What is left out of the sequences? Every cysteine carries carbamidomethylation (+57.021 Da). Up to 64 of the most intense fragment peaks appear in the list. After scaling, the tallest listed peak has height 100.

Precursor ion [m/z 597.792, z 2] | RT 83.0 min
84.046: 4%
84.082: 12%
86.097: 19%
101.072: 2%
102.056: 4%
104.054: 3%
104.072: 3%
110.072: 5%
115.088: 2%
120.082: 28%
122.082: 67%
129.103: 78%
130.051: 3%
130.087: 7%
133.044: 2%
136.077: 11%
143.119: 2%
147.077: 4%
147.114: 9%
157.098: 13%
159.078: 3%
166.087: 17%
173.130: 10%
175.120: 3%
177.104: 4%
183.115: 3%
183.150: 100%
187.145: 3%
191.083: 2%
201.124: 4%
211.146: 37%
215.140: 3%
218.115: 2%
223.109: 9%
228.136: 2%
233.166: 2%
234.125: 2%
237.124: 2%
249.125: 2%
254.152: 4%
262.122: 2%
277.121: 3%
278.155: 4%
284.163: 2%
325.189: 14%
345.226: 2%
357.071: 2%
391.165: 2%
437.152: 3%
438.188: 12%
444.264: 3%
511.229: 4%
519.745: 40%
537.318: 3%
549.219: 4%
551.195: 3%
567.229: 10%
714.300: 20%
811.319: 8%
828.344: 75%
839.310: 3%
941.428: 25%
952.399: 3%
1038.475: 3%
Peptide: GVPLNFECMK (0.99)
Modifications: only the fixed ones
Monoisotopic mass: 1193.5573 Da
Intensity explained: 75%
Cleavages seen: 8 of 9
Observed mass: 1193.569 Da
Interpreted peaks: 84.046: Imm-E-H2O; 84.082: Imm-K-NH3; 86.097: Imm-L/I; 102.056: Imm-E; 104.054: Imm-M; 120.082: Imm-F; 129.103: a2; 130.087: y1-NH3; 133.044: Imm-C(cam); 147.114: y1; 157.098: b2; 183.150: internal-PL-CO; 211.146: internal-PL; 228.136: internal-LN; 234.125: internal-NF-CO; 249.125: internal-FE-CO; 254.152: b3; 262.122: internal-NF; 277.121: internal-FE; 278.155: y2; 325.189: internal-PLN; 391.165: internal-NFE; 437.152: internal-FEC; 438.188: y3; 511.229: y8-NH3^2; 519.745: y8^2; 549.219: y4-H2O; 551.195: internal-NFEC; 567.229: y4; 714.300: y5; 811.319: y6-NH3; 828.344: y6; 941.428: y7; 1038.475: y8

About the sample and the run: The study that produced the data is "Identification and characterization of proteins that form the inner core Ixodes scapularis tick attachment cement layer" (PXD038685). The study covers Ixodes scapularis and Oryctolagus cuniculus. The study identifies proteins forming the inner core layer of Ixodes scapularis attachment cement, aiming to find targets whose disruption would prevent tick feeding. Cement was isolated by laser-capture microdissection from cryosections of rabbit skin biopsies at sites where adult female ticks had been attached for 6 h or 24 h, and proteins were identified by LC-MS/MS, with unfed tick mouthparts used for comparison. Conditions of this sample: extract: urea protein extract, trypsin digest. The protein sample was treated with trypsin for digestion. Note that the instrument was Q Exactive HF.